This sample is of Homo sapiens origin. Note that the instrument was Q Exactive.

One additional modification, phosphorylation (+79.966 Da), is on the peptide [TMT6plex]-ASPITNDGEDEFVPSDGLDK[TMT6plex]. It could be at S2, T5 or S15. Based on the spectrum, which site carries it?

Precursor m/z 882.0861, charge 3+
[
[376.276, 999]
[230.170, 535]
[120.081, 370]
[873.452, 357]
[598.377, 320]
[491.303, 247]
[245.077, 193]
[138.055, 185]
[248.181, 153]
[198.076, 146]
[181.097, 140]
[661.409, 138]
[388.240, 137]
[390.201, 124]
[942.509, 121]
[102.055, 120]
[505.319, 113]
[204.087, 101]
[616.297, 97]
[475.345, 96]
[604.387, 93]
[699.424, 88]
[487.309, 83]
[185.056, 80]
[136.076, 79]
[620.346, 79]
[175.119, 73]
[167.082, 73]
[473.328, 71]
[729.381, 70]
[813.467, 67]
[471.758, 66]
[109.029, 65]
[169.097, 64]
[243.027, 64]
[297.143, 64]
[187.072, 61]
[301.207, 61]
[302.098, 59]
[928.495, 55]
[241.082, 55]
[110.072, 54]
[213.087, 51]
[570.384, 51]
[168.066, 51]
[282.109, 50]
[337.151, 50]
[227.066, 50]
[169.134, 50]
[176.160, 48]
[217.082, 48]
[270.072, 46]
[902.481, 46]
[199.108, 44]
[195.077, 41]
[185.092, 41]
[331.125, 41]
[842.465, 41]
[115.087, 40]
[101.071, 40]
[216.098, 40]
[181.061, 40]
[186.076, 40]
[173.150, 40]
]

Ion(s) b5+ at 699.424, b6+ at 813.467 and b7+ at 928.495: match for S15, no match for T5. b2+ at 388.240, b4+ at 598.377 and b5+ at 699.424 can be matched with the modification on S15, but not with it on S2. Modified at S15: [TMT6plex]-ASPITNDGEDEFVPS[Phospho]DGLDK[TMT6plex].

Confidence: 99%
Peak assignments: 102.055 = E immonium | 120.081 = F immonium | 230.170 = cleaved tag | 301.207 = b1+ | 302.098 = int. DGE | 331.125 = int. TND | 376.276 = y1+ | 388.240 = b2+ | 471.758 = y7-H3PO4++ | 491.303 = y2+ | 570.384 = a4+ | 598.377 = b4+ | 604.387 = y3+ | 661.409 = y4+ | 699.424 = b5+ | 813.467 = b6+ | 928.495 = b7+ | 942.509 = y7-H3PO4+